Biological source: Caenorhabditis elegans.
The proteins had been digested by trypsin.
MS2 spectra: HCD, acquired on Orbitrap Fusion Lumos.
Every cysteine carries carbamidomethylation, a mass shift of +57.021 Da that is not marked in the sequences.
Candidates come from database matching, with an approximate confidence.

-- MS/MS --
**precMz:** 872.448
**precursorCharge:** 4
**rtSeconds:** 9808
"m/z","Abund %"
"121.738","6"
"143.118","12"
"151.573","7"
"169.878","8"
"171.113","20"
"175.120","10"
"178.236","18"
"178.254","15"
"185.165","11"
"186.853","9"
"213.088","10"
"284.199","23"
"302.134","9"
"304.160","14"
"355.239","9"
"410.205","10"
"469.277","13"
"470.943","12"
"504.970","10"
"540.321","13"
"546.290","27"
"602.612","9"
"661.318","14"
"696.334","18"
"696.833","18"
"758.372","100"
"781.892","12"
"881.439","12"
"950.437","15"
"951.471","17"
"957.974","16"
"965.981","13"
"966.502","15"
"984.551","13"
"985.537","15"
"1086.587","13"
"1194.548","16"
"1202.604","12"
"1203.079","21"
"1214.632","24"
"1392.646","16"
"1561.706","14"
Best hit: AVIANAPSSDAHVQQLEQAVATAETLIPDLEER [0.90]
PTMs: none
Elemental formula: C149H244N42O54
Theoretical neutral mass: 3485.7638 Da
Cleavages seen: 13 of 32
Protein match: Nuclear anchorage protein 1 (anc-1, Q9N4M4)
Precursor neutral mass: 3485.763 Da
Stretches of unproven order: A1-V2, P7-A19, V20-A23, E24-T25, L30-E31
Fragment assignments: 175.120 y1 +R, 304.160 y2 +E, 546.290 y4 +LE, 661.318 y5 +D, 758.372 y6 +P, 984.551 y8 +LI, 1214.632 y10 +ET, 171.113 b2 +AV, 284.199 b3 +I, 355.239 b4 +A, 469.277 b5 +N, 540.321 b6 +A, 965.981 b19 2+, 143.118 a2, 213.088 int PD, 302.134 int TAE